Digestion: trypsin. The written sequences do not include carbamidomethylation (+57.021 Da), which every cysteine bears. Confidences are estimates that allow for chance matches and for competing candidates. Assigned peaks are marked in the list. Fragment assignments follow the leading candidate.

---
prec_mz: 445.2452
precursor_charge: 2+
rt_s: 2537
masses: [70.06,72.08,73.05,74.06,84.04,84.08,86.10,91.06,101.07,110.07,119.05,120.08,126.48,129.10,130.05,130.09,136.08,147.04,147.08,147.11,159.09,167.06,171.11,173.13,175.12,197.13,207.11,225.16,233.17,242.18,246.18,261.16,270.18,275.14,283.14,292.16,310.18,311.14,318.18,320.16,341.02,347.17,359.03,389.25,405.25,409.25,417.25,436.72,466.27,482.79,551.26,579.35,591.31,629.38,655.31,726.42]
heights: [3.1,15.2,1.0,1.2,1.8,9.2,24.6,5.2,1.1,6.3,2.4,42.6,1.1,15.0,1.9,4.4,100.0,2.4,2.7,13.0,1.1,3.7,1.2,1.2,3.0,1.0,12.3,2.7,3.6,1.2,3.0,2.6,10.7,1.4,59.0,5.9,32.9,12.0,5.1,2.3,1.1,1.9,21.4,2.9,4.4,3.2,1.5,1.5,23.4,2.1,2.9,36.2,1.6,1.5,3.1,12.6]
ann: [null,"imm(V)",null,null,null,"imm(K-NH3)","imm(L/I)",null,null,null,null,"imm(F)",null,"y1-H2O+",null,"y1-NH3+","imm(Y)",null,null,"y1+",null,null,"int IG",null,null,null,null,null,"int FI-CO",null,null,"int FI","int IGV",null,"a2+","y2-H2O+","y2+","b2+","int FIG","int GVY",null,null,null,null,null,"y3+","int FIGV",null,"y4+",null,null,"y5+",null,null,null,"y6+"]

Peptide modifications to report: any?
None to report.

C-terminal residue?
Lysine, i.e. K.

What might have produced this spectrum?
YFIGVYK
Match probability: 0.99